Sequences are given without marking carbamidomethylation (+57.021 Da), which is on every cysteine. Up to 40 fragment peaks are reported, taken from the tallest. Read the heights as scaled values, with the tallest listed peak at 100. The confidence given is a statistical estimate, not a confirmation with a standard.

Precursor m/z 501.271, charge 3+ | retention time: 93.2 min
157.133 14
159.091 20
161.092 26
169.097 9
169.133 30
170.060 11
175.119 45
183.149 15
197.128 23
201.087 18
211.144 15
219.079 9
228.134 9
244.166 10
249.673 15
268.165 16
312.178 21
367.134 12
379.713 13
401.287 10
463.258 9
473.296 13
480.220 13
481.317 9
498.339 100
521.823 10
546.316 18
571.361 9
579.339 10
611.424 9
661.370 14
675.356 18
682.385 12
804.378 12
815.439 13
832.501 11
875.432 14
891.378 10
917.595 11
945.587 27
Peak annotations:
175.119  y(1) +R
401.287  y(3) +LL
498.339  y(4) +P
249.673  y(4) 2+
611.424  y(5) +I
891.378  b(8)
481.317  y(4)-NH3
Best candidate: EKGENFGEIPLLR (confidence 0.90)
Molecular formula: C67H108N18O21
Explained intensity: 29%
Bond coverage: 4 of 12
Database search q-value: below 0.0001
Species: Ruegeria pomeroyi
Neutral mass: 1500.791 Da
Residues the ladder does not order: E1-E8

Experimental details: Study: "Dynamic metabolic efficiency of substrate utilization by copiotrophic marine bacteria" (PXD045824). The study covers Alteromonas macleodii and Ruegeria pomeroyi DSS-3. The sample was digested using trypsin. Recorded on Orbitrap Fusion.